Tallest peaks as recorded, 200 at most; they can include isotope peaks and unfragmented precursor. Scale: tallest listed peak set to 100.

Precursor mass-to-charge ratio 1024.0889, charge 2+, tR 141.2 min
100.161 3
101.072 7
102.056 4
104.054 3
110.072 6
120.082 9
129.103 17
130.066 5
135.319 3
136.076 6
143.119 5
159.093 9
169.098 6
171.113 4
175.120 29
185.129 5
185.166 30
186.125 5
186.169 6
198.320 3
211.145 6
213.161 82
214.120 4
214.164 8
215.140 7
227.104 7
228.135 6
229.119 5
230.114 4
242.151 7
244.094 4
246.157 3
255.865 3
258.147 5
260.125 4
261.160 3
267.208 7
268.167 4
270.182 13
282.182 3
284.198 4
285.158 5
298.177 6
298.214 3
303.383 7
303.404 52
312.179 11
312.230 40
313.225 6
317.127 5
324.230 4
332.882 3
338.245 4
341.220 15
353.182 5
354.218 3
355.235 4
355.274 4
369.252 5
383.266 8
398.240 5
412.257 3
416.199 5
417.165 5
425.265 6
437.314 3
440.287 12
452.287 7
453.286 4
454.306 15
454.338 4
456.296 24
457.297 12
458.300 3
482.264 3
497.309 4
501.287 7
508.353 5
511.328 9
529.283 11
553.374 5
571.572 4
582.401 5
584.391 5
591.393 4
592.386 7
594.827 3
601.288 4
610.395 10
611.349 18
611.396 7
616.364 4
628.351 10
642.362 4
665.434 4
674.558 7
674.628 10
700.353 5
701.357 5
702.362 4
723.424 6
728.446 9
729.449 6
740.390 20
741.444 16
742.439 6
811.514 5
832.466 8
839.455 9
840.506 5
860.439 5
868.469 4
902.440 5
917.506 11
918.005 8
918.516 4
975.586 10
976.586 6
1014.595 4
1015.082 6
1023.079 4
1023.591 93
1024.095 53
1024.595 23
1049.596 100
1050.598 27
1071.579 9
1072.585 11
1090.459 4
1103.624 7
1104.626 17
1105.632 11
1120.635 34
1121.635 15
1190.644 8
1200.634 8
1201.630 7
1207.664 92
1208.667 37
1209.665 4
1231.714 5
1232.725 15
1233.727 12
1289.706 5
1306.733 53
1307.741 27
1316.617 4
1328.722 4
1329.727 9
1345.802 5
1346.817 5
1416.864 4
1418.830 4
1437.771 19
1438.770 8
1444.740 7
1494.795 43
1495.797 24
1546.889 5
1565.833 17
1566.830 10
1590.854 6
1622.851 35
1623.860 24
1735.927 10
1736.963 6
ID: VLVLGAGMVSAPLVEWLHR
Certainty: 0.99
Mods: none
Chemical formula: C95H155N25O23S
Calculated monoisotopic mass: 2046.1448 Da
Precursor mass error: +9.0 ppm
Explained intensity: 53%
Bond coverage: 16 of 18
Order not fixed by the main ion series: V1-L2, P12-L13
Assigned peaks: 1049.596: y8, 1207.664: y10, 213.161: b2, 1306.733: y11, 1494.795: y13, 312.230: b3, 1208.667: y10+i, 1622.851: y15, 1120.635: y9, 185.166: a2, 175.120: y1, 1050.598: y8+i, 1307.741: y11+i, 1495.797: y13+i, 1623.860: y15+i, 740.390: y5, 1437.771: y12, 611.349: y4, 1565.833: y14, 1121.635: y9+i, 341.220: internal VLGA, 270.182: internal VLG, 312.179: y2, 610.395: b7, 1735.927: y16, 1566.830: y14+i, 159.093: imm W, 839.455: y6, 1438.770: y12+i, 1190.644: y10-NH3, 214.164: b2+i, 383.266: internal LVLG, 592.386: b7-H2O, 242.151: internal LGA, 611.396: b7+i, 169.098: internal AP, 723.424: b8-H2O, 425.265: y3, 186.169: a2+i, 1015.082: precursor-H2O^2, 211.145: internal PL, 110.072: imm H, 582.401: a7, 229.119: internal VE, 553.374: b6, 840.506: b9, 258.147: internal VSA, 317.127: internal GAGM, 143.119: internal LG-CO, 1289.706: y11-NH3, 171.113: internal LG, 868.469: y16^2, 1209.665: y10+2i, 102.056: imm E, 282.182: internal APL, 104.054: imm M

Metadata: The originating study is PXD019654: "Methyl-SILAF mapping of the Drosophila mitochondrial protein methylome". Sample from Drosophila melanogaster. Digestion enzyme: trypsin. Precursors were fragmented using HCD.